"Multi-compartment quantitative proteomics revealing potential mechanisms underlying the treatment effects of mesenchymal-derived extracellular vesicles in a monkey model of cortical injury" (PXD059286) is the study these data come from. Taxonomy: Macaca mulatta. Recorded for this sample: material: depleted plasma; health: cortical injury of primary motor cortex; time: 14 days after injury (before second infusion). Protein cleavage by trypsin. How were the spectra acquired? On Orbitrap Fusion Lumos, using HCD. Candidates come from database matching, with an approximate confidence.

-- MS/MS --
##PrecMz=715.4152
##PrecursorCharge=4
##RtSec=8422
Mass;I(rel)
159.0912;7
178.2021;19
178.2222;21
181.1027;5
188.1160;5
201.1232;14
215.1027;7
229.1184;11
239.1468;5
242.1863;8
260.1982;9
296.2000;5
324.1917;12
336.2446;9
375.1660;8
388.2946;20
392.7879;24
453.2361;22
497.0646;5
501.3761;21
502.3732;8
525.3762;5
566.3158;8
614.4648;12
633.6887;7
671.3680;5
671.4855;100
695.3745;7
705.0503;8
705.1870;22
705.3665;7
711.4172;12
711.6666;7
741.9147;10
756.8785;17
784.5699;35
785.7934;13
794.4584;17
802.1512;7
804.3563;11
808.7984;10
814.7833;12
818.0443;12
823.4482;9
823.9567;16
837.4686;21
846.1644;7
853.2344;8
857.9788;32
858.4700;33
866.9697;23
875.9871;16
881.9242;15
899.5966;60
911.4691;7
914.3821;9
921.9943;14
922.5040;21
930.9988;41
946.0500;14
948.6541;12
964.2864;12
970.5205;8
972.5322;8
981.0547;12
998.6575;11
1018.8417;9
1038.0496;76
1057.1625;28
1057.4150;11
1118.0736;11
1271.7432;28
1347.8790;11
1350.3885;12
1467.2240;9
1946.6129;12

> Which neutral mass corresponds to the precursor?
2857.632 Da; that is (m/z − 1.00728) times 4.

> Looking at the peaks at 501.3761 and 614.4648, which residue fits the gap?
Between the peaks lies a gap of 113.0887, matching leucine or isoleucine (L/I), for which the residue mass is 113.0841.

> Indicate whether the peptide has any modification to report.
Yes - cyclisation to pyroglutamate on the N-terminus.

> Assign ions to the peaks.
y2+: 260.1982
y3+: 388.2946
y4+: 501.3761
y5+: 614.4648
y6+: 671.4855
y6++: 336.2446
y7+: 784.5699
y7++: 392.7879
y8+: 899.5966
y9+: 998.6575
y14++: 794.4584
b3+: 324.1917
b4+: 453.2361
b5+: 566.3158
b6+: 695.3745
b7+: 823.4482
b11+: 1271.7432
b13++: 741.9147
b15++: 866.9697
b16++: 930.9988
b18++: 1038.0496
y2-H2O+: 242.1863
b15-H2O++: 857.9788
b15-NH3++: 858.4700
b16-H2O++: 921.9943
a3+: 296.2000
int(VE-CO): 201.1232
int(VD): 215.1027
int(VE): 229.1184
int(PNY): 375.1660
b16-H2O++ 13C: 922.5040

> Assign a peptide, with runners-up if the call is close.
[Gln->pyro-Glu]-QLVEIEKVVLHPNYSQVDIGLIKLK (prob. 99%)